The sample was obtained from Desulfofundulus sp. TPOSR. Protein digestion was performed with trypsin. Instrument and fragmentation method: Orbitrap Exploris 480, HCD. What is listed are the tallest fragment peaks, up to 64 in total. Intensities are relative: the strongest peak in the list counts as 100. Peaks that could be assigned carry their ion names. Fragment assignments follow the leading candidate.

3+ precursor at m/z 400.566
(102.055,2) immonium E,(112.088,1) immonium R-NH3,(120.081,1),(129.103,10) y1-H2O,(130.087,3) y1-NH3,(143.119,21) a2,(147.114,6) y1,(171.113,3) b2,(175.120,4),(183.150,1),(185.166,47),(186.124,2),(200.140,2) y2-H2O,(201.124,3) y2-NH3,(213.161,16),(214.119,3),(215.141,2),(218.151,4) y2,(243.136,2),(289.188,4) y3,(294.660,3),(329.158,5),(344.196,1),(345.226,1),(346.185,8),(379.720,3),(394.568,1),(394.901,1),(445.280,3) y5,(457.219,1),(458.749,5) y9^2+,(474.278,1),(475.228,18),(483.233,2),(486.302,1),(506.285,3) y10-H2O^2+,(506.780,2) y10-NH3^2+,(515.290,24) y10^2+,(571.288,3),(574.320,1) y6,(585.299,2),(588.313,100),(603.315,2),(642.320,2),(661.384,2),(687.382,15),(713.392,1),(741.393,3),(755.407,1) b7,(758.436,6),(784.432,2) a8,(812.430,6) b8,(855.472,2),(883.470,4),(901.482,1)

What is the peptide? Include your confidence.
GLIREGEGVAAK (0.99)